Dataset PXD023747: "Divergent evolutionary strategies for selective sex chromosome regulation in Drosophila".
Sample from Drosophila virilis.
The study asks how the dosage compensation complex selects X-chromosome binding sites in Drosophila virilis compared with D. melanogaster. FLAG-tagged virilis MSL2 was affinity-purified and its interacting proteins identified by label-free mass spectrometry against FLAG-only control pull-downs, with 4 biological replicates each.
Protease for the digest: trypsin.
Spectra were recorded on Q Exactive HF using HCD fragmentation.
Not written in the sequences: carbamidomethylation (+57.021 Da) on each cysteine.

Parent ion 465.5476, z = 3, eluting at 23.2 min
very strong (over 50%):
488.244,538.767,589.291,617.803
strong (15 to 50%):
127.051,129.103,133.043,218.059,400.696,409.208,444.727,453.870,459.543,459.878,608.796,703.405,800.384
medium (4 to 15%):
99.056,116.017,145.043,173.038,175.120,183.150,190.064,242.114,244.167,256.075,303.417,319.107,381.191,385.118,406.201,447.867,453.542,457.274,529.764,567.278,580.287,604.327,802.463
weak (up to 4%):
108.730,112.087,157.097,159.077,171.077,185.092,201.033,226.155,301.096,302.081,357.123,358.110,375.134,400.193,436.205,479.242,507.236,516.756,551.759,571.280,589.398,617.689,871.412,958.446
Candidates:
  CGTTSAPGRATCR	0.99
Molecular formula: C52H91N21O20S2; Calculated mass: 1393.6191 Da; Matched intensity: 67%; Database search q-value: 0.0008
Peak identities: 112.087: imm. R-NH3, 133.043: a1, 159.077: internal GT, 175.120: y1, 190.064: a2, 218.059: b2, 301.096: b3-H2O, 319.107: b3, 400.696: y7-NH3²⁺, 409.208: y7²⁺, 444.727: y8²⁺, 459.543: prec-H2O³⁺, 459.878: prec-H2O³⁺ 13C, 479.242: y9-H2O²⁺, 488.244: y9²⁺, 507.236: y4, 529.764: y10-H2O²⁺, 538.767: y10²⁺, 580.287: y11-H2O²⁺, 589.291: y11²⁺, 608.796: y12-H2O²⁺, 617.803: y12²⁺, 800.384: y7-NH3, 958.446: y9-NH3